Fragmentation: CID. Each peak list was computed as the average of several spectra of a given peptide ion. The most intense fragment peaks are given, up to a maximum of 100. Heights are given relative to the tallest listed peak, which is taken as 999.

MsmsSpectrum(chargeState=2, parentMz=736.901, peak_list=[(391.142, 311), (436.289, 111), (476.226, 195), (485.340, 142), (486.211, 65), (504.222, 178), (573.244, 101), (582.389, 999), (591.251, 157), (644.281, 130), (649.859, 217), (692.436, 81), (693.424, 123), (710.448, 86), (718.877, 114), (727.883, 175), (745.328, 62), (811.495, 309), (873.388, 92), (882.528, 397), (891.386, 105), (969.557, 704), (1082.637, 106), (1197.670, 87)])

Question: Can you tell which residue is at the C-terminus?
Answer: K, that is, lysine.

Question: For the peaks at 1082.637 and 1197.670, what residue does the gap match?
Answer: A difference of 115.033 is observed; it matches aspartate (D), residue mass 115.027.

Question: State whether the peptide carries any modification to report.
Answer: None.

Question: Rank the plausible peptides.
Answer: SSTDLSATQPPLKK (confidence 0.99)

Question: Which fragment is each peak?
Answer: 391.142 -> b4 | 436.289 -> PPLK internal | 476.226 -> a5 | 485.340 -> y4 | 486.211 -> b5-H2O | 504.222 -> b5 | 573.244 -> b6-H2O | 582.389 -> y5 | 591.251 -> b6 | 644.281 -> b7-H2O | 649.859 -> y12++ | 693.424 -> y6-NH3 | 710.448 -> y6 | 727.883 -> parent-H2O++ | 745.328 -> b8-H2O | 811.495 -> y7 | 873.388 -> b9-H2O | 882.528 -> y8 | 891.386 -> b9 | 969.557 -> y9 | 1082.637 -> y10 | 1197.670 -> y11

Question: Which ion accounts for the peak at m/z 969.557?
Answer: m/z 969.557 is y9: the last 9 residues (SATQPPLKK), charge 1+.

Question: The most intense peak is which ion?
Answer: The ion y5 accounts for m/z 582.389: the last 5 residues (PPLKK), charge 1+.